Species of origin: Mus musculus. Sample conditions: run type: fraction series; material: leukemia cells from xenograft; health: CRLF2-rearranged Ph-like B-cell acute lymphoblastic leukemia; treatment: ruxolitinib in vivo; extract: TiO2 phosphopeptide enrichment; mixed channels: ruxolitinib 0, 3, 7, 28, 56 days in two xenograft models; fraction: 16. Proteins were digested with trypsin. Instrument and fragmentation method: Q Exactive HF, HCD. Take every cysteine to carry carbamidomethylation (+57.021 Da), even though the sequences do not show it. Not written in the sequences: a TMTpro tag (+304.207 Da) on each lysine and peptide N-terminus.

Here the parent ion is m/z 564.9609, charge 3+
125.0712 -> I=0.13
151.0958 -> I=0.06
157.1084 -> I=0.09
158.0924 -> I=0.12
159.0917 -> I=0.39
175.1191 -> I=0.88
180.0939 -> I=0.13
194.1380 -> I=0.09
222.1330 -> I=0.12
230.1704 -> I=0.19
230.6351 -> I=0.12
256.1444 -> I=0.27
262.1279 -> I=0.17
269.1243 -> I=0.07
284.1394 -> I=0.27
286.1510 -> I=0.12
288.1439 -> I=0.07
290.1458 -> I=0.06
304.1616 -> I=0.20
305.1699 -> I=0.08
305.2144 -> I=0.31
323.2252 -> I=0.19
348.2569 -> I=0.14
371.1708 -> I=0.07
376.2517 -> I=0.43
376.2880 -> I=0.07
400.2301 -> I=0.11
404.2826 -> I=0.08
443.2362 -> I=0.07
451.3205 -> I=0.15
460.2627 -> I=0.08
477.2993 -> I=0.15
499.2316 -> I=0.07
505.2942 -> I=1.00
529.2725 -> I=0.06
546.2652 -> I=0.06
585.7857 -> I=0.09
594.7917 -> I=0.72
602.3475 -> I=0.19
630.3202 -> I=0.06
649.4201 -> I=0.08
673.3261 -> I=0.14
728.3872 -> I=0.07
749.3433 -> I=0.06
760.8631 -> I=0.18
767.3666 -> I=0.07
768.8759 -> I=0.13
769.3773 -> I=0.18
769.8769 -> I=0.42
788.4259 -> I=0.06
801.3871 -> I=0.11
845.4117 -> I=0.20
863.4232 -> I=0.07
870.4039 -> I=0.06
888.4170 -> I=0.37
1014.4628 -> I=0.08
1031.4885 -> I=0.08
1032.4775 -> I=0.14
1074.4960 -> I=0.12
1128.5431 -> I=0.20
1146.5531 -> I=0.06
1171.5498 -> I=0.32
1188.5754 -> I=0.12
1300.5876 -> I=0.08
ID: AEPWSQTERER, probability 0.99
PTMs: only the fixed ones
Calculated monoisotopic mass: 1691.8552 Da
Error: +3.4 ppm
Backbone bonds with an ion: 7 of 10
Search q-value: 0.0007
Source protein: Hemogen (Hemgn, Q9ERZ0)
Protein's organism: Mus musculus
Precursor neutral mass: 1691.861 Da
Order taken from the database: S5-E8
Matched peaks: 157.1084 -> y1-H2O, 158.0924 -> y1-NH3, 159.0917 -> imm W, 175.1191 -> y1, 230.6351 -> y3^2, 256.1444 -> int(PW-CO), 284.1394 -> int(PW), 286.1510 -> y2-H2O, 304.1616 -> y2, 305.2144 -> cleaved tag, 348.2569 -> a1, 371.1708 -> int(PWS), 376.2517 -> b1, 443.2362 -> y3-NH3, 460.2627 -> y3, 477.2993 -> a2, 499.2316 -> int(PWSQ), 505.2942 -> b2, 546.2652 -> y8^2, 585.7857 -> y9-H2O^2, 594.7917 -> y9^2, 602.3475 -> b3, 673.3261 -> y5-NH3, 788.4259 -> b4, 801.3871 -> y6-NH3, 888.4170 -> y7-NH3, 1074.4960 -> y8-NH3, 1171.5498 -> y9-NH3, 1188.5754 -> y9, 1300.5876 -> y10-NH3